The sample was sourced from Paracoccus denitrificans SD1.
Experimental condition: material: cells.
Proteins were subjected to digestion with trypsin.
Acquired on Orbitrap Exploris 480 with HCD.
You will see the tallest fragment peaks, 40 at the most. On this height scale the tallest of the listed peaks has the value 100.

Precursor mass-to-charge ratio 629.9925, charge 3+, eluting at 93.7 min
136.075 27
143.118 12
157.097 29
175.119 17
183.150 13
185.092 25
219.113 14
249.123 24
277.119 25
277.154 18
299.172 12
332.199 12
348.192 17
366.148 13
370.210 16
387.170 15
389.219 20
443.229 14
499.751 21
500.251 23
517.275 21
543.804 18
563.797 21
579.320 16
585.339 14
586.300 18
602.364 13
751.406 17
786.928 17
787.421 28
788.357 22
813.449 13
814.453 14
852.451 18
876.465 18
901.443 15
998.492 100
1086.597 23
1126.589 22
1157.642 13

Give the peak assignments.
998.492	y8
157.097	a2
136.075	immonium Y
185.092	b2
249.123	int FT
500.251	y8²⁺ M+1
788.357	y6
1126.589	y9
563.797	y9²⁺
499.751	y8²⁺
852.451	y14²⁺
586.300	y4
277.154	int YL
348.192	int AYL
175.119	y1
751.406	y12²⁺
786.928	y13²⁺
387.170	b4
901.443	y7
366.148	int MAY

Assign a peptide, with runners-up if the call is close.
  SPMAYLVKPLSDYFTR (prob. 99%)

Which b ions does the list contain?
b2 and b4.

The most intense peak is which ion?
Ion y8 is the peak at m/z 998.492: the last 8 residues (PLSDYFTR), charge 1+.